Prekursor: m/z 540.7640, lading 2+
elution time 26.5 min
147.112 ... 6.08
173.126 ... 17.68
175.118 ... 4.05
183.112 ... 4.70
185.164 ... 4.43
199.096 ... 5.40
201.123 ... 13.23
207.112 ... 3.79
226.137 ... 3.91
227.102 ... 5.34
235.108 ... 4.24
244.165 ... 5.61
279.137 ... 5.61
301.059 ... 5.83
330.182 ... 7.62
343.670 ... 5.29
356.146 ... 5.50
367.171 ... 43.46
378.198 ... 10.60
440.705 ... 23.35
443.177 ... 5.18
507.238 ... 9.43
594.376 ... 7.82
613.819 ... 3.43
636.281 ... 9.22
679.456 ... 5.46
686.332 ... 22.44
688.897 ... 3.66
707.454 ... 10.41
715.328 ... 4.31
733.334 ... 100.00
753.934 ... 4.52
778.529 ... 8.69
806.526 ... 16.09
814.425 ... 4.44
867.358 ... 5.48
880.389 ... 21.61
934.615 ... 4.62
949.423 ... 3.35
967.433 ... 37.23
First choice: ISFPEESSGK
Est. probability: 99%
Could also be: none
PTMs: none | Monoisotopic mass: 1079.5135 Da | Precursor error: -0.1 ppm | Share of listed intensity explained: 66% | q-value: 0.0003 | Observed mass: 1079.513 Da | Stretches of unproven order: S7-G9
Ion assignments:
147.112: y1
173.126: a2
183.112: b2-H2O
201.123: b2
207.112: int. SF-CO
227.102: int. PE
235.108: int. SF
330.182: b3-H2O
356.146: int. PEE
367.171: y7++
378.198: y4
440.705: y8++
443.177: int. PEES
507.238: y5
636.281: y6
715.328: y7-H2O
733.334: y7
949.423: y9-H2O
967.433: y9

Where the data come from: Organism of origin: Arabidopsis thaliana. Conditions of this sample: material: cell suspension culture; extract: GSrhino affinity purification, on-bead digest. Digest: trypsin. The mass spectrometer used for acquisition was Q Exactive.